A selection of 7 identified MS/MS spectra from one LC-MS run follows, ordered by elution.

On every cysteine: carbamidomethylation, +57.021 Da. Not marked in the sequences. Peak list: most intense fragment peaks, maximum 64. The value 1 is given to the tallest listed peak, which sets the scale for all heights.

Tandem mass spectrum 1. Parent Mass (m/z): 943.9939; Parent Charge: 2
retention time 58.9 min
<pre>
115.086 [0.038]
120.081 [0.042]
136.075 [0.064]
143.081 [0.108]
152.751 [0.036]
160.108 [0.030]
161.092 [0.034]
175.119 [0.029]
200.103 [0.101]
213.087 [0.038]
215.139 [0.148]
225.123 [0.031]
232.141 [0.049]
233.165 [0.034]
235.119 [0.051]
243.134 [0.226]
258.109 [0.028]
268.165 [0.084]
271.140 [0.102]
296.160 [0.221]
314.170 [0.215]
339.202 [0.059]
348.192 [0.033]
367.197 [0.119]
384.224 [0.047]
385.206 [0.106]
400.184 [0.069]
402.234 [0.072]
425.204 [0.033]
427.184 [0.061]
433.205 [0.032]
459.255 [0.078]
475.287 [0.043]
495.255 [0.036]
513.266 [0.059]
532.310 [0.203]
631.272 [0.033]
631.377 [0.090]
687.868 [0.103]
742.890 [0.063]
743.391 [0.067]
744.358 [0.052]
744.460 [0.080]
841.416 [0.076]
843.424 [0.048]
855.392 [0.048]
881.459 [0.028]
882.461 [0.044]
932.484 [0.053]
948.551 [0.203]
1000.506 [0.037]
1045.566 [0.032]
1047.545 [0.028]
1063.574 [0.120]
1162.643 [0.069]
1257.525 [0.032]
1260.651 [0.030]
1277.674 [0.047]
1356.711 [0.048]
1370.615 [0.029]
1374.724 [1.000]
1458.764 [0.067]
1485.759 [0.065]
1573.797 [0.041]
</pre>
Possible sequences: {"ELAAQPDVDGFLVGGASLK": "99%"}
Calculated monoisotopic mass: 1885.9785 Da; Matched intensity: 75%; Residues the ladder does not order: E1-L2, G10-F11, G15-K19
Peak identities:
<pre>
115.086 [0.038] int. AA-CO
120.081 [0.042] imm(F)
136.075 [0.064] ?
143.081 [0.108] int. AA
152.751 [0.036] ?
160.108 [0.030] ?
161.092 [0.034] ?
175.119 [0.029] ?
200.103 [0.101] int. AQ
213.087 [0.038] int. PD
215.139 [0.148] a2
225.123 [0.031] b2-H2O
232.141 [0.049] ?
233.165 [0.034] ?
235.119 [0.051] ?
243.134 [0.226] b2
258.109 [0.028] ?
268.165 [0.084] ?
271.140 [0.102] int. AAQ
296.160 [0.221] b3-H2O
314.170 [0.215] b3
339.202 [0.059] ?
348.192 [0.033] ?
367.197 [0.119] b4-H2O
384.224 [0.047] int. LAAQ
385.206 [0.106] b4
400.184 [0.069] ?
402.234 [0.072] ?
425.204 [0.033] ?
427.184 [0.061] int. PDVD
433.205 [0.032] int. DGFL
459.255 [0.078] ?
475.287 [0.043] y5
495.255 [0.036] b5-H2O
513.266 [0.059] b5
532.310 [0.203] y6
631.272 [0.033] int. PDVDGF
631.377 [0.090] y7
687.868 [0.103] y14++
742.890 [0.063] y15-H2O++
743.391 [0.067] y15-H2O++ iso1
744.358 [0.052] ?
744.460 [0.080] y8
841.416 [0.076] ?
843.424 [0.048] ?
855.392 [0.048] ?
881.459 [0.028] ?
882.461 [0.044] ?
932.484 [0.053] ?
948.551 [0.203] y10
1000.506 [0.037] ?
1045.566 [0.032] y11-H2O
1047.545 [0.028] ?
1063.574 [0.120] y11
1162.643 [0.069] y12
1257.525 [0.032] ?
1260.651 [0.030] y13-NH3
1277.674 [0.047] y13
1356.711 [0.048] y14-H2O
1370.615 [0.029] ?
1374.724 [1.000] y14
1458.764 [0.067] ?
1485.759 [0.065] y15-NH3
1573.797 [0.041] ?
</pre>

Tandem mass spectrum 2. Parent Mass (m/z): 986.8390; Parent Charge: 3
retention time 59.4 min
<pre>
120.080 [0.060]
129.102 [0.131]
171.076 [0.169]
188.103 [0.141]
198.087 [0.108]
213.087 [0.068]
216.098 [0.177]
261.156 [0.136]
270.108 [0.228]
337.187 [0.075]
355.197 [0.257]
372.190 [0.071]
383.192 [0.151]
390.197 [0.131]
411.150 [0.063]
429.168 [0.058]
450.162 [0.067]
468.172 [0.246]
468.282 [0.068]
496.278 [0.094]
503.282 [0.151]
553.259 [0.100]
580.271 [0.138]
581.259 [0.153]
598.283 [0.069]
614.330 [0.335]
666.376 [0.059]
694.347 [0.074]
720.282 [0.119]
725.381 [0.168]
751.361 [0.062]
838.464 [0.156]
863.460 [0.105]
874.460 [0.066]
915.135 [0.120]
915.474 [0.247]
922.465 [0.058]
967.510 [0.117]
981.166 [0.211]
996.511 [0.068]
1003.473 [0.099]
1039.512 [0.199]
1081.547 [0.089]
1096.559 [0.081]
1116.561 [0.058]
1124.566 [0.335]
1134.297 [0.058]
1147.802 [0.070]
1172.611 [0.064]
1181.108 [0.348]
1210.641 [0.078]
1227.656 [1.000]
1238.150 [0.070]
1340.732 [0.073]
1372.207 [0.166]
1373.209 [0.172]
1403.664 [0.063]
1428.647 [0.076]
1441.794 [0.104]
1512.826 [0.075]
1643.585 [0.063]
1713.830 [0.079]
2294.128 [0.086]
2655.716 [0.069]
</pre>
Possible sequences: {"QSPDGILGLSFSEDATIPEKEAAVIENK": "90%"}
Calculated monoisotopic mass: 2957.4870 Da; Matched intensity: 75%; Residues the ladder does not order: Q1-S2, P3-I6, G8-L9, S10-F11, S12-D14, P18-V24, N27-K28
Peak identities:
<pre>
120.080 [0.060] imm(F)
129.102 [0.131] y1-H2O
171.076 [0.169] ?
188.103 [0.141] a2
198.087 [0.108] b2-H2O
213.087 [0.068] int. PD
216.098 [0.177] b2
261.156 [0.136] y2
270.108 [0.228] int. PDG
337.187 [0.075] int. PEK-H2O
355.197 [0.257] int. PEK
372.190 [0.071] y3-H2O
383.192 [0.151] int. PDGI
390.197 [0.131] y3
411.150 [0.063] b4-NH3
429.168 [0.058] ?
450.162 [0.067] ?
468.172 [0.246] b5-NH3
468.282 [0.068] int. IPEK
496.278 [0.094] int. PDGIL
503.282 [0.151] y4
553.259 [0.100] ?
580.271 [0.138] b6-H2O
581.259 [0.153] b6-NH3
598.283 [0.069] b6
614.330 [0.335] y11++
666.376 [0.059] ?
694.347 [0.074] b7-NH3
720.282 [0.119] ?
725.381 [0.168] ?
751.361 [0.062] b8-NH3
838.464 [0.156] ?
863.460 [0.105] b9-H2O
874.460 [0.066] ?
915.135 [0.120] y26+++
915.474 [0.247] y26+++ iso1
922.465 [0.058] y17++
967.510 [0.117] ?
981.166 [0.211] p-NH3+++
996.511 [0.068] ?
1003.473 [0.099] ?
1039.512 [0.199] y19++
1081.547 [0.089] ?
1096.559 [0.081] ?
1116.561 [0.058] ?
1124.566 [0.335] y21++
1134.297 [0.058] ?
1147.802 [0.070] ?
1172.611 [0.064] y22-NH3++
1181.108 [0.348] y22++
1210.641 [0.078] y11-NH3
1227.656 [1.000] y11
1238.150 [0.070] ?
1340.732 [0.073] y12
1372.207 [0.166] y26++
1373.209 [0.172] ?
1403.664 [0.063] ?
1428.647 [0.076] b14-H2O
1441.794 [0.104] y13
1512.826 [0.075] y14
1643.585 [0.063] ?
1713.830 [0.079] b17-H2O
2294.128 [0.086] ?
2655.716 [0.069] ?
</pre>

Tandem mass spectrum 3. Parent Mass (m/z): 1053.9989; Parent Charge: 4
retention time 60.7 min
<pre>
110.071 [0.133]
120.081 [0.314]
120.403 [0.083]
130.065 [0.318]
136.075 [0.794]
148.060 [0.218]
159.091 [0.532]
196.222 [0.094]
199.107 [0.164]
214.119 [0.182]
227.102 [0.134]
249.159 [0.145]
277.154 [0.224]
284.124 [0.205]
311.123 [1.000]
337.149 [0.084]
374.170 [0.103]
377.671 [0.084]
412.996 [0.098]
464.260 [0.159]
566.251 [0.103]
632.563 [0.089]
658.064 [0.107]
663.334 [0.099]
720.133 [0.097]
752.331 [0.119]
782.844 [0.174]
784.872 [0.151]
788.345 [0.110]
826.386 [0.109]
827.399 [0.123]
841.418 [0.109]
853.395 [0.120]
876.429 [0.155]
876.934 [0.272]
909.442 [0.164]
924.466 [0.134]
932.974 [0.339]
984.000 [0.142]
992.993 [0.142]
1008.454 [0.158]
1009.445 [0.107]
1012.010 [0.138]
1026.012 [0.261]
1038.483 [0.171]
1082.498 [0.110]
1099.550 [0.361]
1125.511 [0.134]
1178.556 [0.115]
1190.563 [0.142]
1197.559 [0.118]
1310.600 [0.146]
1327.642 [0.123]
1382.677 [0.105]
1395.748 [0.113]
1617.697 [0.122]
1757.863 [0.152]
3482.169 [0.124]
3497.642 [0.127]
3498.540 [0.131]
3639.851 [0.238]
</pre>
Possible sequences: {"NVIHGSDSVESANKEIALWFPEGPANWQSSQHSWIYE": "90%"}
Calculated monoisotopic mass: 4211.9613 Da; Matched intensity: 63%; Residues the ladder does not order: N1-V2, I3-H4, G5-V9, A12-N13, K14-A17, P21-A25, N26-I35
Peak identities:
<pre>
110.071 [0.133] imm(H)
120.081 [0.314] imm(F)
120.403 [0.083] ?
130.065 [0.318] ?
136.075 [0.794] imm(Y)
148.060 [0.218] y1
159.091 [0.532] imm(W)
196.222 [0.094] ?
199.107 [0.164] int. PE-CO
214.119 [0.182] b2
227.102 [0.134] int. PE
249.159 [0.145] int. IY-CO
277.154 [0.224] int. IY
284.124 [0.205] int. PEG
311.123 [1.000] y2
337.149 [0.084] ?
374.170 [0.103] int. FPE
377.671 [0.084] ?
412.996 [0.098] ?
464.260 [0.159] b4
566.251 [0.103] ?
632.563 [0.089] ?
658.064 [0.107] ?
663.334 [0.099] ?
720.133 [0.097] ?
752.331 [0.119] ?
782.844 [0.174] y12++
784.872 [0.151] ?
788.345 [0.110] ?
826.386 [0.109] ?
827.399 [0.123] ?
841.418 [0.109] ?
853.395 [0.120] ?
876.429 [0.155] b17++
876.934 [0.272] b17++ iso1
909.442 [0.164] b9
924.466 [0.134] b18-NH3++
932.974 [0.339] b18++
984.000 [0.142] ?
992.993 [0.142] ?
1008.454 [0.158] y17++
1009.445 [0.107] ?
1012.010 [0.138] ?
1026.012 [0.261] b19++
1038.483 [0.171] b10
1082.498 [0.110] ?
1099.550 [0.361] b20++
1125.511 [0.134] b11
1178.556 [0.115] b12-H2O
1190.563 [0.142] ?
1197.559 [0.118] ?
1310.600 [0.146] b13
1327.642 [0.123] ?
1382.677 [0.105] ?
1395.748 [0.113] ?
1617.697 [0.122] y13-H2O
1757.863 [0.152] ?
3482.169 [0.124] ?
3497.642 [0.127] ?
3498.540 [0.131] ?
3639.851 [0.238] ?
</pre>

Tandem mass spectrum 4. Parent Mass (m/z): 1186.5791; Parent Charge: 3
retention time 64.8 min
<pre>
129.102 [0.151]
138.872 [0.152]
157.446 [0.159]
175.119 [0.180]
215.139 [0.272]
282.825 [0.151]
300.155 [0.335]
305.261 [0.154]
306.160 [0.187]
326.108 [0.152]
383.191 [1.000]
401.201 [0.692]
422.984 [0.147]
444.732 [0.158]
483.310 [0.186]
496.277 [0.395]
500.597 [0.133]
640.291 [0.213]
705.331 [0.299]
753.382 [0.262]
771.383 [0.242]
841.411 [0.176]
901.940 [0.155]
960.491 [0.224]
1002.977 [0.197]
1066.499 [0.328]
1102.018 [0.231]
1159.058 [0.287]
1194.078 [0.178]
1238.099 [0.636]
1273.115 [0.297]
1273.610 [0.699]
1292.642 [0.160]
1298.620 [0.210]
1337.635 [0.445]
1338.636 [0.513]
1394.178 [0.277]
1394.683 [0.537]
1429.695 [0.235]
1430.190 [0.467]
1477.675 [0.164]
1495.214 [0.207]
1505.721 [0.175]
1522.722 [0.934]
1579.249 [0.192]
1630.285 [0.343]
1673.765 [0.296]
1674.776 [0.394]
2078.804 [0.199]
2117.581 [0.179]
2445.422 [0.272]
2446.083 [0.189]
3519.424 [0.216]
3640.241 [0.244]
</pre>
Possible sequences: {"DAITIGEALEASAIAGASDKPVDESDAAAIQAAEMR": "90%"}
Calculated monoisotopic mass: 3556.7203 Da; Matched intensity: 59%; From protein: SMP domain-containing protein (LOC100809281, I1L849); Residues the ladder does not order: D1-I3, G6-E7, A11-S12, A13-I14, G16-K20, P21-A27, A28-I30, Q31-E34
Peak identities:
<pre>
129.102 [0.151] ?
138.872 [0.152] ?
157.446 [0.159] ?
175.119 [0.180] y1
215.139 [0.272] int. IT
282.825 [0.151] ?
300.155 [0.335] b3
305.261 [0.154] ?
306.160 [0.187] y2
326.108 [0.152] ?
383.191 [1.000] b4-H2O
401.201 [0.692] b4
422.984 [0.147] ?
444.732 [0.158] ?
483.310 [0.186] ?
496.277 [0.395] b5-H2O
500.597 [0.133] ?
640.291 [0.213] ?
705.331 [0.299] y6
753.382 [0.262] b8-H2O
771.383 [0.242] b8
841.411 [0.176] ?
901.940 [0.155] ?
960.491 [0.224] y9
1002.977 [0.197] ?
1066.499 [0.328] y21++
1102.018 [0.231] y22++
1159.058 [0.287] ?
1194.078 [0.178] y24++
1238.099 [0.636] ?
1273.115 [0.297] y26++
1273.610 [0.699] y26++ iso1
1292.642 [0.160] ?
1298.620 [0.210] ?
1337.635 [0.445] y27++
1338.636 [0.513] ?
1394.178 [0.277] y28++
1394.683 [0.537] y28++ iso1
1429.695 [0.235] y29++
1430.190 [0.467] y29++ iso1
1477.675 [0.164] ?
1495.214 [0.207] ?
1505.721 [0.175] ?
1522.722 [0.934] y31++
1579.249 [0.192] ?
1630.285 [0.343] ?
1673.765 [0.296] y16
1674.776 [0.394] y16 iso1
2078.804 [0.199] ?
2117.581 [0.179] ?
2445.422 [0.272] ?
2446.083 [0.189] ?
3519.424 [0.216] ?
3640.241 [0.244] ?
</pre>

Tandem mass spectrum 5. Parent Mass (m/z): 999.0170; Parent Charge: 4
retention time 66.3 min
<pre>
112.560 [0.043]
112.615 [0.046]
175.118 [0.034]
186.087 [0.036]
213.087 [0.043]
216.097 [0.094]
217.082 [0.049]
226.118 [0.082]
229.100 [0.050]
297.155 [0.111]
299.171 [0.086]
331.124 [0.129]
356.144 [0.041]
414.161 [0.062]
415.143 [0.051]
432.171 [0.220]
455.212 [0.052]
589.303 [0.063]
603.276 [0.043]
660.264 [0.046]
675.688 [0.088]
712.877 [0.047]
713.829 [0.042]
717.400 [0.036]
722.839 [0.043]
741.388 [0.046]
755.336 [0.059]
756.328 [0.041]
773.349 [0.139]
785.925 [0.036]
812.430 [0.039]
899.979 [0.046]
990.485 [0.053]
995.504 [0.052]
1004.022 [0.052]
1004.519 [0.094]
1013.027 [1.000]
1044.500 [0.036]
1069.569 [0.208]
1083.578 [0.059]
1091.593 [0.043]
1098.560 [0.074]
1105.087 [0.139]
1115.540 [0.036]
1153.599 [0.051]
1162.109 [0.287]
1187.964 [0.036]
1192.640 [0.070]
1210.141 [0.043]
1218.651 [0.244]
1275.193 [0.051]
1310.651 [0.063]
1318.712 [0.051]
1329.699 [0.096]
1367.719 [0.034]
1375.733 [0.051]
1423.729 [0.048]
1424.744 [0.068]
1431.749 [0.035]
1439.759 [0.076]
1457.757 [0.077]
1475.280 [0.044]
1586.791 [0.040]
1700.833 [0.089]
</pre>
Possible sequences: {"TNDTPMIGTLAGANSLLNALPEEVIQHTFNLKSQQAR": "99%"}
Calculated monoisotopic mass: 3992.0426 Da; Matched intensity: 78%; From protein: Glycinin G1 (GY1, P04776); Residues the ladder does not order: T1-N2, P5-M6, G8-L10, G12-A13, P21-E22, E23-V24, F29-L31, S33-A36
Peak identities:
<pre>
112.560 [0.043] ?
112.615 [0.046] ?
175.118 [0.034] y1
186.087 [0.036] int. AN
213.087 [0.043] ?
216.097 [0.094] b2
217.082 [0.049] int. DT
226.118 [0.082] ?
229.100 [0.050] int. PM
297.155 [0.111] ?
299.171 [0.086] int. LNA
331.124 [0.129] b3
356.144 [0.041] int. PEE
414.161 [0.062] b4-H2O
415.143 [0.051] b4-NH3
432.171 [0.220] b4
455.212 [0.052] int. PEEV
589.303 [0.063] y5
603.276 [0.043] ?
660.264 [0.046] b6
675.688 [0.088] y17+++
712.877 [0.047] ?
713.829 [0.042] ?
717.400 [0.036] y6
722.839 [0.043] ?
741.388 [0.046] ?
755.336 [0.059] b7-H2O
756.328 [0.041] b7-NH3
773.349 [0.139] b7
785.925 [0.036] y13++
812.430 [0.039] ?
899.979 [0.046] y15++
990.485 [0.053] ?
995.504 [0.052] ?
1004.022 [0.052] y17-H2O++
1004.519 [0.094] y17-NH3++
1013.027 [1.000] y17++
1044.500 [0.036] b10
1069.569 [0.208] y18++
1083.578 [0.059] ?
1091.593 [0.043] y9
1098.560 [0.074] ?
1105.087 [0.139] y19++
1115.540 [0.036] b11
1153.599 [0.051] y20-NH3++
1162.109 [0.287] y20++
1187.964 [0.036] y33+++
1192.640 [0.070] y10
1210.141 [0.043] y21-NH3++
1218.651 [0.244] y21++
1275.193 [0.051] y22++
1310.651 [0.063] ?
1318.712 [0.051] y23++
1329.699 [0.096] y11
1367.719 [0.034] ?
1375.733 [0.051] y24++
1423.729 [0.048] ?
1424.744 [0.068] ?
1431.749 [0.035] ?
1439.759 [0.076] y26++
1457.757 [0.077] y12
1475.280 [0.044] y27++
1586.791 [0.040] ?
1700.833 [0.089] ?
</pre>

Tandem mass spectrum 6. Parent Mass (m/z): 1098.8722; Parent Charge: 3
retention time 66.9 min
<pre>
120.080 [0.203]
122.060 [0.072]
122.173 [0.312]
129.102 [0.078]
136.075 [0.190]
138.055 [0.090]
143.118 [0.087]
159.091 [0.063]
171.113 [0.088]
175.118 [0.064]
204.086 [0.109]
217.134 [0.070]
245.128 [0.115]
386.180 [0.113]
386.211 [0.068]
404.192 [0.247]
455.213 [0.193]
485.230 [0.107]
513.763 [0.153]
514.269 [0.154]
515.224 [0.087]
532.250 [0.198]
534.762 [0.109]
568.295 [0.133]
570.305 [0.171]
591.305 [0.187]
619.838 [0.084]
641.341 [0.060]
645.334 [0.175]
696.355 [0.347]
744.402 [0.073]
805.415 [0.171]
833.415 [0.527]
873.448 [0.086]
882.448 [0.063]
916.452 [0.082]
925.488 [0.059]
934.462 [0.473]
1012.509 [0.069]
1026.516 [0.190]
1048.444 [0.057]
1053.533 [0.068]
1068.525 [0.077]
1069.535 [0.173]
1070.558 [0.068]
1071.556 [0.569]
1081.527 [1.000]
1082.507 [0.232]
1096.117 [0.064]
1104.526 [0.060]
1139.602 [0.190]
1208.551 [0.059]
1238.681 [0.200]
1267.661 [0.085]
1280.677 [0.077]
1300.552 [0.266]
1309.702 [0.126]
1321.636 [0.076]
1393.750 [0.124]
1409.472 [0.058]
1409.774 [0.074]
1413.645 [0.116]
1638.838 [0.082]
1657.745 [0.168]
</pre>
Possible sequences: {"VALQRDDVELVAVNDPFITTDYMTYMFK": "90%"}
Calculated monoisotopic mass: 3293.5988 Da; Matched intensity: 25%; Residues the ladder does not order: V1-A2, L3-E9, V13-D15, P16-F17, T19-K28
Peak identities:
<pre>
120.080 [0.203] imm(F)
122.060 [0.072] ?
122.173 [0.312] ?
129.102 [0.078] y1-H2O
136.075 [0.190] imm(Y)
138.055 [0.090] ?
143.118 [0.087] a2
159.091 [0.063] ?
171.113 [0.088] b2
175.118 [0.064] ?
204.086 [0.109] ?
217.134 [0.070] ?
245.128 [0.115] ?
386.180 [0.113] ?
386.211 [0.068] ?
404.192 [0.247] ?
455.213 [0.193] ?
485.230 [0.107] ?
513.763 [0.153] b9++
514.269 [0.154] b9++ iso1
515.224 [0.087] ?
532.250 [0.198] ?
534.762 [0.109] ?
568.295 [0.133] ?
570.305 [0.171] b10++
591.305 [0.187] ?
619.838 [0.084] b11++
641.341 [0.060] ?
645.334 [0.175] ?
696.355 [0.347] ?
744.402 [0.073] ?
805.415 [0.171] ?
833.415 [0.527] ?
873.448 [0.086] ?
882.448 [0.063] ?
916.452 [0.082] ?
925.488 [0.059] ?
934.462 [0.473] ?
1012.509 [0.069] ?
1026.516 [0.190] b9
1048.444 [0.057] ?
1053.533 [0.068] ?
1068.525 [0.077] ?
1069.535 [0.173] ?
1070.558 [0.068] ?
1071.556 [0.569] ?
1081.527 [1.000] ?
1082.507 [0.232] ?
1096.117 [0.064] ?
1104.526 [0.060] ?
1139.602 [0.190] b10
1208.551 [0.059] ?
1238.681 [0.200] b11
1267.661 [0.085] ?
1280.677 [0.077] ?
1300.552 [0.266] y10
1309.702 [0.126] b12
1321.636 [0.076] ?
1393.750 [0.124] ?
1409.472 [0.058] ?
1409.774 [0.074] ?
1413.645 [0.116] y11
1638.838 [0.082] ?
1657.745 [0.168] y13
</pre>

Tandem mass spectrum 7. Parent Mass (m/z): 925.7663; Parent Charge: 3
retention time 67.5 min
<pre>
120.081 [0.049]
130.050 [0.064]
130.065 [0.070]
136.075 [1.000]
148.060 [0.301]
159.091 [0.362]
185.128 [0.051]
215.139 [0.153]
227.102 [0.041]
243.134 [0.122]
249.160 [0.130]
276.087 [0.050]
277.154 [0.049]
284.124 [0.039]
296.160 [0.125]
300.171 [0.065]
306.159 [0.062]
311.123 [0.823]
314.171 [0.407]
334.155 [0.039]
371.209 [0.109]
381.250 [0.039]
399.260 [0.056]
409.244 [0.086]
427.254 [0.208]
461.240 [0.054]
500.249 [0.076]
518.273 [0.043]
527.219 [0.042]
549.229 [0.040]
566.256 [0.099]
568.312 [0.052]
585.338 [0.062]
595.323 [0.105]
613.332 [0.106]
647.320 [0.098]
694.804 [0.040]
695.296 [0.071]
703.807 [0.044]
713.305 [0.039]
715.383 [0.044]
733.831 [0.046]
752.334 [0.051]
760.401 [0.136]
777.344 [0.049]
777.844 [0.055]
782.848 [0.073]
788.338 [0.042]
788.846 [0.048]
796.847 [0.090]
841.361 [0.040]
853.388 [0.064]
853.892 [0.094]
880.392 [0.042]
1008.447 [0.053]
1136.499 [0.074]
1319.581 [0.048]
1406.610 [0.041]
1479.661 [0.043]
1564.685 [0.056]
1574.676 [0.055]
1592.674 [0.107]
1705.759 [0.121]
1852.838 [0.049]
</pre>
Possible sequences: {"EIALWFPEGPANWQSSQHSWIYE": "90%"}
Calculated monoisotopic mass: 2774.2765 Da; Matched intensity: 74%; Residues the ladder does not order: E1-I2, P7-A11, N12-Q14, S15-I21
Peak identities:
<pre>
120.081 [0.049] imm(F)
130.050 [0.064] y1-H2O
130.065 [0.070] ?
136.075 [1.000] imm(Y)
148.060 [0.301] y1
159.091 [0.362] imm(W)
185.128 [0.051] int. IA
215.139 [0.153] a2
227.102 [0.041] int. PE
243.134 [0.122] b2
249.160 [0.130] int. IY-CO
276.087 [0.050] ?
277.154 [0.049] int. IY
284.124 [0.039] int. PEG
296.160 [0.125] b3-H2O
300.171 [0.065] int. LW
306.159 [0.062] int. WF-CO
311.123 [0.823] y2
314.171 [0.407] b3
334.155 [0.039] int. WF
371.209 [0.109] int. ALW
381.250 [0.039] ?
399.260 [0.056] a4
409.244 [0.086] b4-H2O
427.254 [0.208] b4
461.240 [0.054] ?
500.249 [0.076] ?
518.273 [0.043] int. ALWF
527.219 [0.042] ?
549.229 [0.040] ?
566.256 [0.099] int. PEGPAN
568.312 [0.052] ?
585.338 [0.062] a5
595.323 [0.105] b5-H2O
613.332 [0.106] b5
647.320 [0.098] ?
694.804 [0.040] ?
695.296 [0.071] ?
703.807 [0.044] ?
713.305 [0.039] ?
715.383 [0.044] ?
733.831 [0.046] ?
752.334 [0.051] ?
760.401 [0.136] b6
777.344 [0.049] ?
777.844 [0.055] ?
782.848 [0.073] y12++
788.338 [0.042] ?
788.846 [0.048] ?
796.847 [0.090] ?
841.361 [0.040] ?
853.388 [0.064] ?
853.892 [0.094] ?
880.392 [0.042] ?
1008.447 [0.053] y17++
1136.499 [0.074] y9
1319.581 [0.048] ?
1406.610 [0.041] ?
1479.661 [0.043] ?
1564.685 [0.056] y12
1574.676 [0.055] ?
1592.674 [0.107] ?
1705.759 [0.121] ?
1852.838 [0.049] ?
</pre>

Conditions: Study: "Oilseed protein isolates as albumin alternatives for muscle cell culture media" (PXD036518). The study tests bulk oilseed protein isolates from rapeseed, cottonseed and soybean as cheap replacements for recombinant albumin in serum-free media for bovine muscle stem cells. The isolates were characterized by shotgun proteomics to relate their protein composition to their function in culture. Conditions of this sample: organism: Glycine max; material: soybean protein isolate; extract: alkaline extraction, acid precipitation, soluble at pH 7.2, ultrafiltration 3 kDa. Protease: trypsin. Peptides were fragmented with HCD and the spectra were recorded on Orbitrap Exploris 480.